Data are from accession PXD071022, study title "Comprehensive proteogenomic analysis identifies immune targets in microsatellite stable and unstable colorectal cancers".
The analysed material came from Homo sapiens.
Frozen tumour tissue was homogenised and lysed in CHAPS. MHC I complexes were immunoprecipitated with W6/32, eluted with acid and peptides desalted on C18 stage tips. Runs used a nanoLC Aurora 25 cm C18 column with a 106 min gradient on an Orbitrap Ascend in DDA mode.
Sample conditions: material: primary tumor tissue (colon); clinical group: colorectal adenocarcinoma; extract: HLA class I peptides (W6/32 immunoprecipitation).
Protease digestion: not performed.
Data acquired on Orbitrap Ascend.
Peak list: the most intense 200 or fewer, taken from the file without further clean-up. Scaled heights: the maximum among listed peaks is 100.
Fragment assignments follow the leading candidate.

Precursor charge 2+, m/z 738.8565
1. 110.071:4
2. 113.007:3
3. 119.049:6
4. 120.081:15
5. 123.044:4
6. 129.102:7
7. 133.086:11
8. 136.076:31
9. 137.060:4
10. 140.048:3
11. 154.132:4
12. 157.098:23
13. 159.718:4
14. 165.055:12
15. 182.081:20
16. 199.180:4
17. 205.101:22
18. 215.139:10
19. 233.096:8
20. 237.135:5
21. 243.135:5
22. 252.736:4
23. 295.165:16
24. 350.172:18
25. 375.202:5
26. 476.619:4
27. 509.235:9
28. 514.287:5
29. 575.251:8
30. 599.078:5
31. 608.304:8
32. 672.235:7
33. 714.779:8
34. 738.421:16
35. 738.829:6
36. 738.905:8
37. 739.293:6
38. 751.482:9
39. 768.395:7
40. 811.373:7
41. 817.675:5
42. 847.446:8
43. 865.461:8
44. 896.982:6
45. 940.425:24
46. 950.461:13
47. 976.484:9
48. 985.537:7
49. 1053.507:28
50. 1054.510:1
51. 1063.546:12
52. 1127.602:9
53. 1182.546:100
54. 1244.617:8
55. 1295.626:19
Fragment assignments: 110.071 H immonium, 136.076 Y immonium, 182.081 y1, 205.101 a2, 215.139 int. EL-CO, 233.096 b2, 237.135 int. VH, 243.135 int. EL, 295.165 y2, 509.235 int. HELE, 575.251 b5, 811.373 b7, 940.425 b8, 1053.507 b9, 1054.510 b9 13C, 1182.546 b10, 1244.617 y10, 1295.626 b11
Peptide candidates:
* TMENVVHELELY, 99%
PTMs: none
Backbone bonds with an ion: 7 of 11
Protein match: CD109 antigen (CD109, Q6YHK3)
Location: 606-617
Precursor neutral mass: 1475.698 Da
Residues whose order the peaks leave open: T1-M2, E3-V5, V6-H7